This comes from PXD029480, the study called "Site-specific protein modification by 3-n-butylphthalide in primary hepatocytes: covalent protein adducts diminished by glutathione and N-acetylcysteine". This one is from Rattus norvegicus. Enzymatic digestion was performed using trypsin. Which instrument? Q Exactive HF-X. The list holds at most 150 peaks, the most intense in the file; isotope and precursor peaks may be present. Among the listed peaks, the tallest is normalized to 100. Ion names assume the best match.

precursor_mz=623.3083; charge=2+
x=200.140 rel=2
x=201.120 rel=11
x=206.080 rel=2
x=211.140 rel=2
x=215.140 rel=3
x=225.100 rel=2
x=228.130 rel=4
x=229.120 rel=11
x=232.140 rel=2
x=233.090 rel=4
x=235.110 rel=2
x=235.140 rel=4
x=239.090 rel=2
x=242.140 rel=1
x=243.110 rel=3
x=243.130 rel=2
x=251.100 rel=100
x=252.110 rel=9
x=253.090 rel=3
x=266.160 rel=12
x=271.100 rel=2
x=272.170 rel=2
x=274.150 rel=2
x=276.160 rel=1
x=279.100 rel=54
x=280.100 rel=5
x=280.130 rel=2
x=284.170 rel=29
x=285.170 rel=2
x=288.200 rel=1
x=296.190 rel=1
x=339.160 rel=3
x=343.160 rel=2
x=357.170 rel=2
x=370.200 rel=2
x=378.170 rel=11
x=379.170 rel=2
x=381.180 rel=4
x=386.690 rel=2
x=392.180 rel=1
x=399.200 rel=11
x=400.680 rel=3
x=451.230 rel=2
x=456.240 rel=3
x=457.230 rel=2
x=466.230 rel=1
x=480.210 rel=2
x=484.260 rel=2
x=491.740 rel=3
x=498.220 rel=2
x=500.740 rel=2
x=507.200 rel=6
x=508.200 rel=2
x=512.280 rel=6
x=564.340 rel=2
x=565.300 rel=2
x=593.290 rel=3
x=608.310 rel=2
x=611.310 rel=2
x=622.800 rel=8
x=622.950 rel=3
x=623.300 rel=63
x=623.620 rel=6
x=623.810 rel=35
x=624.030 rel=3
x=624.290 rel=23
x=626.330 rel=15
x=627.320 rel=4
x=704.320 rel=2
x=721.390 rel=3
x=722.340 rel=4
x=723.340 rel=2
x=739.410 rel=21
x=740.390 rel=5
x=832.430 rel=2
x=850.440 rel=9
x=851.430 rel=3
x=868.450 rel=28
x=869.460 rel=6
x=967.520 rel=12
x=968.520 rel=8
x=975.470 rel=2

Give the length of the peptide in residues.
Peptide length = 10 residues.

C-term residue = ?
It is lysine (K).

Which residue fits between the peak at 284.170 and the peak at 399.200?
The gap is 115.030, which matches aspartate (D), residue mass 115.027.

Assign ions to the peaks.
y2 (284.17), y3 (399.20), y4 (512.28), y5 (626.33), y6 (739.41), y7 (868.45), y8 (967.52), y8^2+ (484.26), b2 (279.10), b3 (378.17), b4 (507.20), y2-18 (266.16), y5-18 (608.31), y6-18 (721.39), y7-18 (850.44), y7-17 (851.43), a2 (251.10), VE internal (229.12), NID internal (343.16), YVE internal (392.18), b3 M+1 (379.17), b4 M+1 (508.20), y7 M+1 (869.46), y8 M+1 (968.52)

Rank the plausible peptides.
1. DYVEINIDHK - 99%

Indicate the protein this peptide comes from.
Vigilin (Hdlbp, Q9Z1A6), residues 436 to 445.

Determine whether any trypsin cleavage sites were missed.
None present.

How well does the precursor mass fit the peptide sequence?
The error is -1.3 ppm, given a calculated m/z of 623.3091.